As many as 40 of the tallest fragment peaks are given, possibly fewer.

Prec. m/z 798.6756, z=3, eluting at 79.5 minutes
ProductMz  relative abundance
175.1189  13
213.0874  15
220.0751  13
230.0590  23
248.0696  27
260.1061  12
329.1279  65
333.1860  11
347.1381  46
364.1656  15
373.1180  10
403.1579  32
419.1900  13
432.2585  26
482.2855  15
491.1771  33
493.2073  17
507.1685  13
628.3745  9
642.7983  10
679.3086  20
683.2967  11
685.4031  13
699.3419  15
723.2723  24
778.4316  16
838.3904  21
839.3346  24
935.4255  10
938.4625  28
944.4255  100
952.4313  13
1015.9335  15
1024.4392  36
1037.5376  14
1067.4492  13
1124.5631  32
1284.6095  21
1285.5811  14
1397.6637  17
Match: C[Carbamidomethyl]SVC[Carbamidomethyl]PDYDLC[Carbamidomethyl]SVC[Carbamidomethyl]E[Dehydrated]GKGLHR - 85%
Modifications: carbamidomethylation on C1, carbamidomethylation on C4, carbamidomethylation on C10, carbamidomethylation on C13 and dehydration on E14 | Backbone bonds with an ion: 12 of 19 | From protein: Sequestosome-1 (SQSTM1, Q13501) | Position in protein: 142-161 | Precursor neutral mass: 2393.005 Da | Order taken from the database: C1-S2, P5-D6, Y7-D8, E14-K16, G17-H19
Fragment ions:
y1+: 175.1189
y4+: 482.2855
y7+: 778.4316
y8+: 938.4625
y9+: 1037.5376
y10+: 1124.5631
y11++: 642.7983
y12++: 699.3419
y14++: 838.3904
y16++: 944.4255
y17++: 1024.4392
y17+++: 683.2967
b2+: 248.0696
b3+: 347.1381
b4+: 507.1685
y16-H2O++: 935.4255
y17-NH3++: 1015.9335
b2-H2O+: 230.0590
b3-H2O+: 329.1279
a2+: 220.0751
int PD: 213.0874
int VC[Carbamidomethyl]: 260.1061
int C[Carbamidomethyl]PD: 373.1180
int PDYD: 491.1771

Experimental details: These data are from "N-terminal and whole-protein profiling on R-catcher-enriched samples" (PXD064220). Source organism: Homo sapiens. Conditions of this sample: material: cell line lysate, R-catcher-enriched proteins; treatment: R-catcher pull-down (N-terminal arginylation binder); extract: whole-protein tryptic digest, high-pH RPLC fractionated; fraction: high-pH fraction 01. Proteolytic enzyme: trypsin. Note that the data were acquired on Q Exactive with HCD fragmentation.